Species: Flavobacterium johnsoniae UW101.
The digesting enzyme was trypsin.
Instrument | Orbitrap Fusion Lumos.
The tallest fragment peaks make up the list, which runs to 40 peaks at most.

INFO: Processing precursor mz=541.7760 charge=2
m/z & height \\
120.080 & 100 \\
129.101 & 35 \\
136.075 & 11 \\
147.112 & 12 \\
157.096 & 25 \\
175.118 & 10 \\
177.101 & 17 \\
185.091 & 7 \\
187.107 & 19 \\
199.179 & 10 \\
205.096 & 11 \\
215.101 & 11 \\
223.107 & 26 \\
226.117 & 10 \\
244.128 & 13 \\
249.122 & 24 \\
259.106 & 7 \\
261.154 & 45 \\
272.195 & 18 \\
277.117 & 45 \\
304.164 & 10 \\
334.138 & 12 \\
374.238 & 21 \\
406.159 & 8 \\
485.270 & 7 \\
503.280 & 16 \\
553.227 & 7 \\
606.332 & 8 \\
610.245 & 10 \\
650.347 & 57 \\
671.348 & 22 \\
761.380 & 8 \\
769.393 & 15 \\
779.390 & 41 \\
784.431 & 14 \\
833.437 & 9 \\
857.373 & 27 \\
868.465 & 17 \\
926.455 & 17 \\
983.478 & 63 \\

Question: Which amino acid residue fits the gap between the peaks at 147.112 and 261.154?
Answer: The peaks are 114.042 apart, matching asparagine (N) with residue mass 114.043.

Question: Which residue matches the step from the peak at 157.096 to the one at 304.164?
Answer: The observed gap, 147.068, agrees with the residue mass of phenylalanine (F), 147.068.

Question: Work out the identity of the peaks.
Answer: immonium F (120.080) | a2 (129.101) | y1 (147.112) | b2 (157.096) | internal GF-CO (177.101) | internal GF (205.096) | y2-NH3 (244.128) | internal FE-CO (249.122) | internal FE-H2O (259.106) | y2 (261.154) | internal FE (277.117) | b3 (304.164) | internal GFE (334.138) | y3 (374.238) | internal EFE (406.159) | y4-H2O (485.270) | y4 (503.280) | internal FEFE (553.227) | y5 (650.347) | y6-H2O (761.380) | y6 (779.390) | y7 (926.455) | y8 (983.478)

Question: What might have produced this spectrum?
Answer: VGFEFEINK
How sure: 0.99
Lower-ranked matches: none in contention

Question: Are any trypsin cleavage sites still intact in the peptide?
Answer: Missed sites: 0.

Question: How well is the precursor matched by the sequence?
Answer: Theoretical m/z 541.7795; mass error -6.4 ppm.

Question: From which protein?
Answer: GreA/GreB family elongation factor (Fjoh_2250, A5FHN8), residues 132 to 140.

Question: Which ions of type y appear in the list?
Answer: y1, y2, y3, y4, y5, y6, y7 and y8.